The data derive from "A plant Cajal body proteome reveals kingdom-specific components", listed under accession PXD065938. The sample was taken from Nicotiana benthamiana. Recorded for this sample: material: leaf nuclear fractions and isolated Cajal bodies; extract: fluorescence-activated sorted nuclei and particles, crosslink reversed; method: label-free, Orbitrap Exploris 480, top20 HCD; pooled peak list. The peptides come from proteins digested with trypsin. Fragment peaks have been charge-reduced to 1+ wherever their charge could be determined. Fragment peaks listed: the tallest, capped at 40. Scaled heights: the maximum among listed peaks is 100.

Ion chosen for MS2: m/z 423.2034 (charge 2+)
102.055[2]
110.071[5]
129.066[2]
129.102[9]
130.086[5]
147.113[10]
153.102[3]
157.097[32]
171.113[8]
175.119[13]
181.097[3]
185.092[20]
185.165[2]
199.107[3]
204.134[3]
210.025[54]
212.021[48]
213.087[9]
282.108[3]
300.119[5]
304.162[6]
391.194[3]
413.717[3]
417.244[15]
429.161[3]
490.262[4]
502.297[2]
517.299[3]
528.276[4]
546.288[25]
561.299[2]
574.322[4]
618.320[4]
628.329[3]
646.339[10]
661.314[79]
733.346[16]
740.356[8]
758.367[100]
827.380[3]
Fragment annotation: y1 +R (175.119); y2 +E (304.162); y3 +I (417.244); y4 +E (546.288); y5 +D (661.314); y6 +P (758.367); b2 +SP (185.092); b3 +D (300.119); b4 +E (429.161); y4-H2O (528.276); y6-H2O (740.356); b3-H2O (282.108); a2 (157.097); internal-PD (213.087); imm. E (102.055)
Possible identities: {"SPDEIER": "secure"}
Modified residues: none
Elemental formula: C34H56N10O15
Calculated monoisotopic mass: 844.3927 Da
Mass error: -0.5 ppm
Cleavages seen: 6 of 6
Measured neutral mass: 844.392 Da
Stretches of unproven order: none